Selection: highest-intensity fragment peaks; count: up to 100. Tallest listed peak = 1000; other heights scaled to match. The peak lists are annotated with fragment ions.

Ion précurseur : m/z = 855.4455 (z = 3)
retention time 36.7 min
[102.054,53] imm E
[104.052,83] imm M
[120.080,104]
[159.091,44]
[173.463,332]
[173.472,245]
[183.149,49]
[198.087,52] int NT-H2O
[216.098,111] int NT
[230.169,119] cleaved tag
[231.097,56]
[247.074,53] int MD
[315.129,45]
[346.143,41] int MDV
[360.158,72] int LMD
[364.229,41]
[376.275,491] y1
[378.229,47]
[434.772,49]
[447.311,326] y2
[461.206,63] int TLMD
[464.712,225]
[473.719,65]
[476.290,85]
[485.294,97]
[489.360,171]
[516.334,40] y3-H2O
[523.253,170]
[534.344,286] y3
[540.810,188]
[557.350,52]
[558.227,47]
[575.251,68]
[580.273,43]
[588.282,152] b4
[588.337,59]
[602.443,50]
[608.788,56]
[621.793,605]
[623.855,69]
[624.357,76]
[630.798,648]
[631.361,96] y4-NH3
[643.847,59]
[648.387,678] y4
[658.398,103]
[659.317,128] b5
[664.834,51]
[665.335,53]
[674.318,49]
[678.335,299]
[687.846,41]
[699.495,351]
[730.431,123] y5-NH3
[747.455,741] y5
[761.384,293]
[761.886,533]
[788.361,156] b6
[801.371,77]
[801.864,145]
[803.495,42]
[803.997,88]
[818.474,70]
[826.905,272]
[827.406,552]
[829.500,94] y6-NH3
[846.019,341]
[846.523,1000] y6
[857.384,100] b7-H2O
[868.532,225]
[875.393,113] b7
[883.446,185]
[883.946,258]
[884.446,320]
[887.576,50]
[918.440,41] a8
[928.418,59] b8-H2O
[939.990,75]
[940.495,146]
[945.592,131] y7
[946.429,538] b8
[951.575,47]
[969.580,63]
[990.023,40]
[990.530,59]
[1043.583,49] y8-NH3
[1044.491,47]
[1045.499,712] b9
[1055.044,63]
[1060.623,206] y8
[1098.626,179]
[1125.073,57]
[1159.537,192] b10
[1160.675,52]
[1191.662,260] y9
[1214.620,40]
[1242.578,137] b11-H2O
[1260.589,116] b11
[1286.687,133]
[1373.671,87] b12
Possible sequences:
1. (+229.16)-EGGN(+0.98)AESAVNTLMDVVVNSAK(+229.16) 0.95
Modified residues: a TMT 6/10/11-plex tag on the N-terminus, deamidation on N4 and a TMT 6/10/11-plex tag on K21 | Formula: C102[13C]8H184N26[15N]2O39S | Theoretical neutral mass: 2563.3205 Da | Bond coverage: 17 of 20 | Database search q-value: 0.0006 | Protein match: Dtdp-4-dehydrorhamnose reductase-like protein (CTHT_0028600, G0S7S0) | Position in protein: 177-197 | Neutral mass: 2563.315 Da | Stretches of unproven order: E1-N4

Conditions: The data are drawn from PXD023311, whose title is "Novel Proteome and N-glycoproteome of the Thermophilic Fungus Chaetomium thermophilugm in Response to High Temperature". The sample was taken from Thermochaetoides thermophila. Recorded for this sample: strain: CGMCC 3.17990; material: mycelium; medium: CCM medium; time: 3 days growth; temperature: 30, 50 and 55 °C mixed in one TMT set; fraction: 2. The digest was prepared with trypsin. Setup: Q Exactive Plus, HCD.